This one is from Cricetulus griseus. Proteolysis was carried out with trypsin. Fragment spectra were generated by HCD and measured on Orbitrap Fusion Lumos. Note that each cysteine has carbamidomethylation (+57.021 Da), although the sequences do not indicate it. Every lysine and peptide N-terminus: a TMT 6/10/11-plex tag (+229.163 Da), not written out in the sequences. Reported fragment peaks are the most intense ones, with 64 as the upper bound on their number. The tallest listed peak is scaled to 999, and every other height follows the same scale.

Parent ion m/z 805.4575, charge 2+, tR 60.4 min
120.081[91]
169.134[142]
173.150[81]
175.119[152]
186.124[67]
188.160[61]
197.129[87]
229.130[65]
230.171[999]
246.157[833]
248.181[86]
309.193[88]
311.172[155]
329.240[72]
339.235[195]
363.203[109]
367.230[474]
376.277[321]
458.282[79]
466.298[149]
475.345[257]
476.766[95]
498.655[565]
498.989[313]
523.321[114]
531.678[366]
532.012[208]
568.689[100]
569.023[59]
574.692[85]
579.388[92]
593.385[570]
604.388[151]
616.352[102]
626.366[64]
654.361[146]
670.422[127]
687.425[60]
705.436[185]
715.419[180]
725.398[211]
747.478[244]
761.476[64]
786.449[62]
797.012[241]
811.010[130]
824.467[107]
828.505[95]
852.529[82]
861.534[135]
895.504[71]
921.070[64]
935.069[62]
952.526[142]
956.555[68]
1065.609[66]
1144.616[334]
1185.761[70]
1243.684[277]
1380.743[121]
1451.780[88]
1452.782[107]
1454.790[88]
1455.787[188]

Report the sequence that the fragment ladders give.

Neutral mass 1608.900 Da (precursor m/z 805.4575, 2+).

y ladder (C-terminus first), start = water + proton (19.018):
y1 175.119: +156.101 = R
y2 246.157: +71.038 = A
y(n) 786.449: +540.292 = a gap of unknown composition
y(n) 956.555: +170.106 = perhaps A + V, or G + L/I (order unknown)
y(n) 1144.616: +188.061 = perhaps G + M, or S + T (order unknown)
y(n) 1243.684: +99.068 = V
Gap between the last y ion and the whole peptide (MH+): 366.22 = H with the terminal +229.16

The b series is read from the N-terminus and starts from a proton (1.007):
b1 367.230: +366.223 = H with the terminal +229.16
b2 466.298: +99.068 = V
b3 523.321: +57.023 = G
b4 654.361: +131.040 = M
b5 725.398: +71.037 = A
b6 824.467: +99.069 = V
b7 895.504: +71.037 = A
b8 952.526: +57.022 = G
b9 1065.609: +113.083 = L/I

From b 1065.609, y 246.157 and the neutral mass: 299.15 = perhaps L/I + W (order unknown)

The steps fix HVGMAVAGL[gap 299.15]AR, where a mass stands for residues that they leave open. Each L may be isoleucine.

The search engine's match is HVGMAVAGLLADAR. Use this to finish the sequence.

LAD weighs 299.148, for the gap of 299.15.
Peptide mass: 1608.897 Da (calculated).

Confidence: 0.99
Ion assignments: [(175.119, "y1"), (246.157, "y2"), (786.449, "y8"), (956.555, "y10"), (1144.616, "y12"), (1243.684, "y13"), (367.230, "b1"), (466.298, "b2"), (523.321, "b3"), (654.361, "b4"), (725.398, "b5"), (824.467, "b6"), (895.504, "b7"), (952.526, "b8"), (476.766, "b8 2+"), (1065.609, "b9"), (229.130, "y2-NH3"), (339.235, "a1"), (626.366, "a4"), (230.171, "tag ion")]